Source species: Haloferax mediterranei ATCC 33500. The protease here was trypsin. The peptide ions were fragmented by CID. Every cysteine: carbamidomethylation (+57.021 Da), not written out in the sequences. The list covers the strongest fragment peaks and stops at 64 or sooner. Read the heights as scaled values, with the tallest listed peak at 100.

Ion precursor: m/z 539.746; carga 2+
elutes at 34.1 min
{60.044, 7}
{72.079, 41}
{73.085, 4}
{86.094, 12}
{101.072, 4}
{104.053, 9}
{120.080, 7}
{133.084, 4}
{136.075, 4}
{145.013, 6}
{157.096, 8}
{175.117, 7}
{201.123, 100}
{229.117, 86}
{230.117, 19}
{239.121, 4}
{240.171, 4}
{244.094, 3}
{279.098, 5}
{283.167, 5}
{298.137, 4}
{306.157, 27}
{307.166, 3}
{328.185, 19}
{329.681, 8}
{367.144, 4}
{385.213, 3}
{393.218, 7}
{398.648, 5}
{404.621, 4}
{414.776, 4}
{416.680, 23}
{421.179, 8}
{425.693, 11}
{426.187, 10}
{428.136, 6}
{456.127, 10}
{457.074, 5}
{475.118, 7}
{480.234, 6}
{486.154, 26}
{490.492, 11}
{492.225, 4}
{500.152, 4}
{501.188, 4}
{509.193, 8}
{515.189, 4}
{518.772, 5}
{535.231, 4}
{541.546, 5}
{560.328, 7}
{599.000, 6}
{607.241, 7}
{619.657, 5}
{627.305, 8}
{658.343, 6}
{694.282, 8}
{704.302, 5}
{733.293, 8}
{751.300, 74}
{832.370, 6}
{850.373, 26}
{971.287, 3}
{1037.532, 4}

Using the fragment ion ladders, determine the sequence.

The precursor sits at m/z 539.746 with charge 2+, so the neutral mass is 1077.477 Da.

Take water plus a proton (19.018) as the start and read the y series from the C-terminus:
y1 175.117: +156.099 = R
y2 306.157: +131.040 = M
y3 421.179: +115.022 = D
y4 492.225: +71.046 = A
y5 607.241: +115.016 = D
y6 694.282: +87.041 = S
y7 751.300: +57.018 = G
y8 850.373: +99.073 = V
Last y ion to MH+: 228.11 = perhaps D + L/I, or E + V, or M + P (order unknown)

b-ion ladder, read starting at the N-terminus, from a single proton (1.007):
b2 229.117: +228.110 = perhaps D + L/I, or E + V, or M + P (order unknown)
b3 328.185: +99.068 = V
b4 385.213: +57.028 = G

That gives [228.110]VGSDADMR; these steps do not settle the rest.

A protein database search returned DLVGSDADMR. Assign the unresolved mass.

DL accounts for the 228.110 gap (calc. 228.111).
Whole peptide: calculated 1077.476 Da, measured 1077.477.

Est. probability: 99%
Fragment assignments:
| m/z | ion |
|---|---|
| 201.123 | a2 |
| 229.117 | b2 |
| 751.300 | y7 |
| 72.079 | imm(V) |
| 306.157 | y2 |
| 850.373 | y8 |
| 416.680 | y8-H2O++ |
| 328.185 | b3 |
| 86.094 | imm(L/I) |
| 425.693 | y8++ |
| 104.053 | imm(M) |
| 157.096 | int. VG |
| 694.282 | y6 |
| 733.293 | y7-H2O |
| 421.179 | y3 |
| 60.044 | imm(S) |
| 175.117 | y1 |
| 607.241 | y5 |
| 832.370 | y8-H2O |
| 492.225 | y4 |
| 367.144 | y7-H2O++ |
| 385.213 | b4 |